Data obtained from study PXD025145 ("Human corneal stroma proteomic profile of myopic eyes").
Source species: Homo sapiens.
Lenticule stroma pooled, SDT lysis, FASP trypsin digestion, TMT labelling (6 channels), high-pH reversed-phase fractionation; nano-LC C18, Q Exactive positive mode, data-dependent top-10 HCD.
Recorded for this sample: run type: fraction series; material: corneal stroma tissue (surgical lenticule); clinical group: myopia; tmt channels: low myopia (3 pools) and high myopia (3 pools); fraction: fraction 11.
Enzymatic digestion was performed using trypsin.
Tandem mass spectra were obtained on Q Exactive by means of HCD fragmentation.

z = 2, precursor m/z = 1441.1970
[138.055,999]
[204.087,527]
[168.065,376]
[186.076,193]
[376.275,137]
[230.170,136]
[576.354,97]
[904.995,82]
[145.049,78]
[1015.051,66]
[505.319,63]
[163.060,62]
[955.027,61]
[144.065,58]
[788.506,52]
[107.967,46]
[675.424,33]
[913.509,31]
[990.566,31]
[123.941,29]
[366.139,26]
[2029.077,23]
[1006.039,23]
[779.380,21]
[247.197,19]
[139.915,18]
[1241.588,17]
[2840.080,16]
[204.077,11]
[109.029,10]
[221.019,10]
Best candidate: (tmt)-N(HexNAc2Hex4)MTLFSDLVAEK(tmt) with an M+1 precursor
P(correct): 0.90
PTMs: a TMT 6/10/11-plex tag on the N-terminus, an N-glycan of composition HexNAc2Hex4 on N1 and a TMT 6/10/11-plex tag on K12 | Elemental formula: C116[13C]8H204N18[15N]2O54S | Theoretical neutral mass: 2879.3762 Da | Matched intensity: 85% | Bond coverage: 6 of 11 | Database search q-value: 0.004 | Protein: Collagen alpha-2(VI) chain (COL6A2, P12110) | Organism: Homo sapiens | Neutral mass: 2880.379 Da (M+1 peak) | Stretches of unproven order: N1-F5, S6-D7
Fragment matches: 138.055 (oxonium HexNAc fragment); 204.087 (oxonium HexNAc); 168.065 (oxonium HexNAc-2H2O); 186.076 (oxonium HexNAc-H2O); 376.275 (y1); 230.170 (whole tag); 576.354 (y3); 1015.051 (Y1++); 505.319 (y2); 144.065 (oxonium HexNAc fragment); 788.506 (y5); 675.424 (y4); 913.509 (Y0++); 990.566 (y7); 366.139 (oxonium HexHexNAc); 2029.077 (Y1)